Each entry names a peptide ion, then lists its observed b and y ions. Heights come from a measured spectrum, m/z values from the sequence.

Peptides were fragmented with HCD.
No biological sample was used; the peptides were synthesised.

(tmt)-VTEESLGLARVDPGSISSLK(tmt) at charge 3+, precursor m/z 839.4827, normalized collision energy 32
> 329.24(600) = b1
> 376.28(600) = y1
> 430.29(100) = b2
> 489.36(200) = y2
> 509.31(200) = y8++
> 559.33(200) = b3
> 576.39(200) = y3
> 643.37(300) = b10++
> 663.42(300) = y4
> 688.37(200) = b4
> 692.90(100) = b11++
> 750.42(10000) = b12++
> 775.40(100) = b5
> 814.98(100) = y14++
> 863.54(100) = y6
> 888.49(100) = b6
> 915.04(200) = y16++
> 945.51(100) = b7
> 979.56(100) = y17++
> 1017.61(2600) = y8
> 1094.60(400) = y19++

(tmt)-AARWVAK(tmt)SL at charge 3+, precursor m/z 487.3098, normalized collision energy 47
> 132.10(3333) = y1
> 219.13(2222) = y2
> 264.68(10000) = b3++
> 301.21(9726) = b1
> 357.72(1111) = b4++
> 372.24(9171) = b2
> 407.25(1111) = b5++
> 528.35(3333) = b3
> 576.39(5000) = y3
> 580.36(1389) = y8++
> 647.43(8889) = y4
> 714.42(1111) = b4
> 746.50(3056) = y5
> 813.49(833) = b5
> 884.53(2500) = b6
> 932.58(1389) = y6

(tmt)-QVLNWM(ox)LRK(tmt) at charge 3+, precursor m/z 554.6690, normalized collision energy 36
> 266.69(316) = y2++
> 323.23(1790) = y3++
> 358.23(4946) = b1
> 376.28(6738) = y1
> 457.30(4946) = b2
> 546.81(421) = y6++
> 570.38(4421) = b3
> 603.35(632) = y7++
> 643.87(526) = b8++
> 652.89(2527) = y8++
> 684.42(10000) = b4
> 870.50(2211) = b5
> 1017.54(316) = b6
> 1130.62(211) = b7

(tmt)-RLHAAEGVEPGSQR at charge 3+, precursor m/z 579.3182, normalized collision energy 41
> 175.12(3501) = y1
> 193.64(600) = b1++
> 272.65(1100) = y5++
> 303.18(600) = y2
> 318.71(2700) = b3++
> 354.23(2200) = b4++
> 386.27(900) = b1
> 389.75(2200) = b5++
> 447.23(2000) = y4
> 454.27(2700) = b6++
> 482.78(6802) = b7++
> 499.36(300) = b2
> 532.31(1600) = b8++
> 544.28(10000) = y5
> 596.84(2400) = b9++
> 619.30(200) = y12++
> 636.41(500) = b3
> 645.36(200) = b10++
> 673.33(1300) = y6
> 673.87(400) = b11++
> 707.45(300) = b4
> 772.39(500) = y7
> 778.49(200) = b5
> 829.42(2000) = y8
> 907.53(400) = b6
> 958.46(1000) = y9
> 964.55(1000) = b7
> 1029.50(1200) = y10
> 1063.62(300) = b8
> 1100.53(500) = y11
> 1192.66(400) = b9

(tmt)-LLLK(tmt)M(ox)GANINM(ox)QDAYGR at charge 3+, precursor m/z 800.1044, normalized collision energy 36
> 175.12(2200) = y1
> 232.14(1000) = y2
> 343.25(4500) = b1
> 395.20(900) = y3
> 456.34(3701) = b2
> 463.84(3101) = b4++
> 466.24(10000) = y4
> 537.36(400) = b5++
> 565.87(300) = b6++
> 569.42(2800) = b3
> 581.27(900) = y5
> 601.39(900) = b7++
> 658.41(2100) = b8++
> 709.33(1000) = y6
> 714.95(900) = b9++
> 771.98(1400) = b10++
> 856.36(200) = y7
> 967.04(500) = b13++
> 1197.53(400) = y10
> 1325.59(400) = y12

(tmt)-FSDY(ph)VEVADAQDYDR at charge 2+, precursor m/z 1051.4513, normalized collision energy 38
> 175.12(7900) = y1
> 290.15(1100) = y2
> 377.24(3601) = b1
> 453.21(8101) = y3
> 464.27(1400) = b2
> 568.24(900) = y4
> 579.30(6699) = b3
> 767.33(10000) = y6
> 822.33(2300) = b4
> 882.36(1200) = y7
> 921.40(1400) = b5
> 953.40(1600) = y8
> 1050.44(3000) = b6
> 1052.46(1500) = y9
> 1149.51(1300) = b7
> 1181.51(900) = y10
> 1280.58(700) = y11
> 1335.57(1600) = b9
> 1523.60(900) = y12
> 1725.66(400) = y14
> 1927.78(400) = b14

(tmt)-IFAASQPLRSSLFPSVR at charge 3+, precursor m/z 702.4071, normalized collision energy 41
> 175.12(10000) = y1
> 229.64(100) = y4++
> 274.19(900) = y2
> 303.17(200) = y5++
> 343.25(5000) = b1
> 361.22(400) = y3
> 403.23(200) = y7++
> 458.27(3601) = y4
> 490.32(3201) = b2
> 524.80(200) = y9++
> 561.36(5098) = b3
> 581.34(200) = y10++
> 605.34(2000) = y5
> 607.37(800) = b9++
> 629.87(1100) = y11++
> 650.88(200) = b10++
> 693.90(600) = y12++
> 694.40(3201) = b11++
> 718.42(1400) = y6
> 719.43(3101) = b5
> 750.94(3301) = b12++
> 772.93(600) = y14++
> 805.46(1700) = y7
> 808.45(1200) = y15++
> 824.47(2700) = b13++
> 847.49(2800) = b6
> 873.00(600) = b14++
> 881.98(3201) = y16++
> 892.49(3701) = y8
> 916.52(900) = b15++
> 944.54(200) = b7
> 966.05(700) = b16++
> 1057.62(400) = b8
> 1258.73(200) = y11
> 1387.79(100) = b11
> 1473.82(100) = y13
> 1744.99(100) = b14

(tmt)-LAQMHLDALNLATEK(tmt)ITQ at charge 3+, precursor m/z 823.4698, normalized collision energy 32
> 147.08(300) = y1
> 248.12(400) = y2
> 343.25(200) = b1
> 405.73(3401) = b5++
> 414.29(100) = b2
> 462.27(1500) = b6++
> 519.78(8599) = b7++
> 542.35(700) = b3
> 555.30(10000) = b8++
> 611.84(3401) = b9++
> 668.87(8301) = b10++
> 673.39(1801) = b4
> 718.47(1100) = y4
> 725.41(4299) = b11++
> 760.93(1200) = b12++
> 810.45(800) = b5
> 811.45(500) = b13++
> 847.51(900) = y5
> 875.97(100) = b14++
> 923.53(200) = b6
> 948.56(2200) = y6
> 1019.59(2600) = y7
> 1038.56(300) = b7
> 1054.60(200) = b15++
> 1109.60(200) = b8
> 1132.68(800) = y8
> 1222.68(200) = b9
> 1246.72(1200) = y9
> 1359.80(300) = y10
> 1430.84(200) = y11
> 1545.87(200) = y12